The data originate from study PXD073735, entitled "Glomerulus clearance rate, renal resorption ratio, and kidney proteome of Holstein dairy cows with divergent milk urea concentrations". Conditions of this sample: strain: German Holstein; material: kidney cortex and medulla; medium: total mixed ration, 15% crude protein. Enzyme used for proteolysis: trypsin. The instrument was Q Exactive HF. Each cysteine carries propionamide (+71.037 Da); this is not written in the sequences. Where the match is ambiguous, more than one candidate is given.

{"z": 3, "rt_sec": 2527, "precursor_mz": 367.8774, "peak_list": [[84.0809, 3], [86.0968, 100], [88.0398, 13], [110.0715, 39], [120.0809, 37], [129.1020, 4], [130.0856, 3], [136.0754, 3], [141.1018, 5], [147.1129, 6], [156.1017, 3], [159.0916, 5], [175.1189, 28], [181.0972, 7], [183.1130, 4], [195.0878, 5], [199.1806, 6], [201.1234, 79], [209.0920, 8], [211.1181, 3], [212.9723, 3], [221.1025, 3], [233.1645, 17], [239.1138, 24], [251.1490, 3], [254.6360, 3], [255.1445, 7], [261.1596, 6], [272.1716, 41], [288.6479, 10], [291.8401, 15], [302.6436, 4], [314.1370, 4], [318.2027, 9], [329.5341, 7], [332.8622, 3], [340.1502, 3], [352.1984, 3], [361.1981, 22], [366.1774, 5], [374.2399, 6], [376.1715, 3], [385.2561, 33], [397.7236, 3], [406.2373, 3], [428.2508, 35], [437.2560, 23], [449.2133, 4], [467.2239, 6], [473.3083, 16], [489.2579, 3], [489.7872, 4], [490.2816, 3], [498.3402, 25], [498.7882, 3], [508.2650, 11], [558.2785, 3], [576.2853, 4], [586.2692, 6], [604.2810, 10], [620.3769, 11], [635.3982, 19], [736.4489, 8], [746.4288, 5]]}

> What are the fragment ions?
mz,ion
175.1189,y1 +R
272.1716,y2 +P
385.2561,y3 +L
498.3402,y4 +I
635.3982,y5 +H
318.2027,y5++
736.4489,y6 +T
437.2560,y7++ +H
291.8401,y7+++
329.5341,y8+++ +I
366.1774,b3 +DIH
467.2239,b4 +T
604.2810,b5 +H
302.6436,b5++
255.1445,y2-NH3
428.2508,y7-H2O++
449.2133,b4-H2O
586.2692,b5-H2O
88.0398,a1
201.1234,a2
576.2853,a5
211.1181,internal-HT-CO
221.1025,internal-HT-H2O
239.1138,internal-HT
251.1490,internal-IH
352.1984,internal-IHT
376.1715,internal-HTH
489.2579,internal-IHTH
86.0968,imm L/I
110.0715,imm H

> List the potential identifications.
DIHTHILPR (99%)